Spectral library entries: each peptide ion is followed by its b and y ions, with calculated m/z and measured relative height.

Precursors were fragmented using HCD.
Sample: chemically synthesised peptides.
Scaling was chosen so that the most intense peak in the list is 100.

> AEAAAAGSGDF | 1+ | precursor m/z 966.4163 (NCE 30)
166.086 11 y1
201.087 34 b2
272.124 100 b3
281.113 18 y2
343.161 91 b4
414.198 96 b5
425.167 22 y4
482.188 26 y5
485.235 31 b6
542.257 10 b7
553.225 52 y6
624.262 26 y7
629.289 15 b8

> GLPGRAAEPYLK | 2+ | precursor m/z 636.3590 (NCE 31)
147.113 48 y1
171.113 8 b2
260.197 42 y2
376.706 3 b8++
423.260 3 y3
425.233 17 b9++
481.288 3 b5
506.764 16 b10++
520.313 54 y4
551.306 100 y10++
552.325 1 b6
563.306 6 b11++
607.848 3 y11++
623.362 7 b7
649.356 1 y5
752.405 84 b8
791.430 3 y7
849.458 5 b9
1004.552 4 y9
1012.521 84 b10
1101.605 29 y10
1125.605 48 b11

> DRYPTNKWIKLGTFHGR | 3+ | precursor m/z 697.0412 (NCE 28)
175.119 27 y1
232.140 5 y2
272.135 8 b2
369.199 7 y3
435.199 8 b3
458.262 22 y8++
514.804 11 y9++
516.268 11 y4
531.262 39 b8++
587.804 34 b9++
607.843 16 y10++
617.315 14 y5
633.299 7 b5
651.851 40 b10++
674.337 100 y6
708.393 54 b11++
736.904 8 b12++
747.342 17 b6
787.421 80 y7
827.962 6 y14++
875.437 32 b7
909.494 10 y15++
915.516 61 y8
929.492 6 b15++
1028.600 19 y9
1061.516 10 b8
1174.600 7 b9

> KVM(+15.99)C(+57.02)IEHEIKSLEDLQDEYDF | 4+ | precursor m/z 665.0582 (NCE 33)
166.086 100 y1
228.171 2 b2
281.113 36 y2
375.206 8 b3
444.177 1 y3
457.715 5 b7++
522.236 9 b8++
576.948 7 b14+++
578.778 2 b9++
614.643 8 b15+++
642.826 4 b10++
648.321 4 b5
657.329 7 b16+++
686.342 4 b11++
695.671 15 b17+++
742.884 3 b12++
807.405 8 b13++
864.918 10 b14++
921.460 11 b15++
985.490 4 b16++
1005.452 5 y16++
1043.003 4 b17++
1107.525 3 b18++
1156.549 4 b9

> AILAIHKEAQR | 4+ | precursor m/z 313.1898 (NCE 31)
175.119 14 y1
185.128 11 b2
256.809 1 y6+++
303.178 4 y2
316.180 4 y5++
374.215 16 y3
384.709 100 y6++
441.251 13 y7++
476.770 30 y8++
503.257 40 y4
533.312 8 y9++
631.352 67 y5
768.411 23 y6

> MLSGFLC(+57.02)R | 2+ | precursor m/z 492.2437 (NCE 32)
175.119 4 y1
245.132 13 b2
332.164 3 b3
335.150 3 y2
448.234 8 y3
595.302 5 y4
652.324 17 y5
739.356 100 y6
852.440 15 y7

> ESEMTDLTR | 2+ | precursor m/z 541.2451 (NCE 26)
175.119 8 y1
217.082 11 b2
276.167 19 y2
303.166 4 y5++
346.124 9 b3
368.687 7 y6++
389.251 19 y3
476.724 2 y8++
477.165 2 b4
504.278 49 y4
605.325 100 y5
736.366 48 y6
865.408 25 y7
952.440 6 y8